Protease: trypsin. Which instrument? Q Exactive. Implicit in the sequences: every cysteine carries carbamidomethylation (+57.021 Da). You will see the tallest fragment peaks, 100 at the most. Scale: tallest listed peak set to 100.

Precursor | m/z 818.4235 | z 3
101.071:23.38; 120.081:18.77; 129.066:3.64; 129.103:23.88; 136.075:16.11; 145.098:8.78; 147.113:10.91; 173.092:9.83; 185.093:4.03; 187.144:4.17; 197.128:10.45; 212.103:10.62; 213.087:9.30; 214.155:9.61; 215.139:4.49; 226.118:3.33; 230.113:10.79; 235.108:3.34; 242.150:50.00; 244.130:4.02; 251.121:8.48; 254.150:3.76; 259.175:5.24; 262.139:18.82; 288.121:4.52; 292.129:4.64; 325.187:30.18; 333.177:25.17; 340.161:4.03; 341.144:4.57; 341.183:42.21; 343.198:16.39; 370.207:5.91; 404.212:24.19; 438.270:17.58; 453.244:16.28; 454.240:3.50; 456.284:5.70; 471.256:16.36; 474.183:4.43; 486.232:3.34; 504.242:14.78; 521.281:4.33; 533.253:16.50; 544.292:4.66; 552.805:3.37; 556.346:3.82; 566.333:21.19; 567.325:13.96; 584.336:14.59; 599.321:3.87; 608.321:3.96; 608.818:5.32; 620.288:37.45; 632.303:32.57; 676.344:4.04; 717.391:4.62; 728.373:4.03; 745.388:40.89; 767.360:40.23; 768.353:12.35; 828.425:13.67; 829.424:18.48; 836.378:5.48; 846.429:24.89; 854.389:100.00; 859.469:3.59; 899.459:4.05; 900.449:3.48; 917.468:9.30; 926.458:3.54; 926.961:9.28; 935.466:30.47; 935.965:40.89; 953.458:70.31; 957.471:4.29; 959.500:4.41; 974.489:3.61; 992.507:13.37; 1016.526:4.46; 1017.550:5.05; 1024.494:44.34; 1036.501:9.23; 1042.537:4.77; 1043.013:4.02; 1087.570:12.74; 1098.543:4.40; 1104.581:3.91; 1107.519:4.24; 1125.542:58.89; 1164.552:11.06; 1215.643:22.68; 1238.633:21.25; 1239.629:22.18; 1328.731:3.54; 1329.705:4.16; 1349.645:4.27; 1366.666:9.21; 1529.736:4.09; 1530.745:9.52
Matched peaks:
* 854.39 = y8
* 953.46 = y9
* 1125.54 = y11
* 242.15 = b3
* 1024.49 = y10
* 341.18 = int(PDK)
* 745.39 = int(PDKYQI)
* 935.97 = y17²⁺ isotope
* 767.36 = y7
* 620.29 = y6
* 632.30 = int(PDKYQ)
* 935.47 = y17²⁺
* 325.19 = int(IQT-H2O)
* 333.18 = y3
* 404.21 = y4
* 129.10 = y1-H2O
* 101.07 = a2
* 1215.64 = b11
* 1239.63 = y12 isotope
* 1238.63 = y12
* 566.33 = b6-H2O
* 262.14 = y2
* 120.08 = imm F
* 829.42 = y15²⁺
* 533.25 = y5
* 343.20 = int(IQT)
* 471.26 = b5
* 453.24 = b5-H2O
* 136.08 = imm Y
* 504.24 = y10-NH3²⁺
* 584.34 = b6
* 1087.57 = b10
* 147.11 = y1
* 230.11 = int(QT)
* 212.10 = int(QT-H2O)
* 197.13 = int(TL-H2O)
* 173.09 = int(TA)
* 214.16 = a3
* 213.09 = int(PD)
* 926.96 = y17-NH3²⁺
* 145.10 = int(TA-CO)
* 370.21 = b4
* 456.28 = int(IQTL)
* 836.38 = y8-H2O
* 608.82 = b11²⁺ isotope
* 1042.54 = y19²⁺
* 544.29 = b10²⁺
* 292.13 = int(YQ)
* 288.12 = int(SEA)
* 215.14 = int(TL)
* 1016.53 = b19-H2O²⁺
* 1349.65 = y13-NH3
* 1107.52 = y11-H2O
* 187.14 = int(TL-CO)
* 1529.74 = y14
* 185.09 = int(PD-CO)
* 244.13 = y2-H2O
* 608.32 = b11²⁺
* 599.32 = b11-H2O²⁺
* 556.35 = a6
* 129.07 = b2
* 1328.73 = b12
* 926.46 = y17-H2O²⁺
* 235.11 = int(SF)
Suggested sequence: GAIQTLPDKYQITAVSFSEAADK (prob. 0.99)
Modifications: none; Calculated monoisotopic mass: 2452.2486 Da; Share of listed intensity explained: 82%; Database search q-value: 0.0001; Measured neutral mass: 2452.249 Da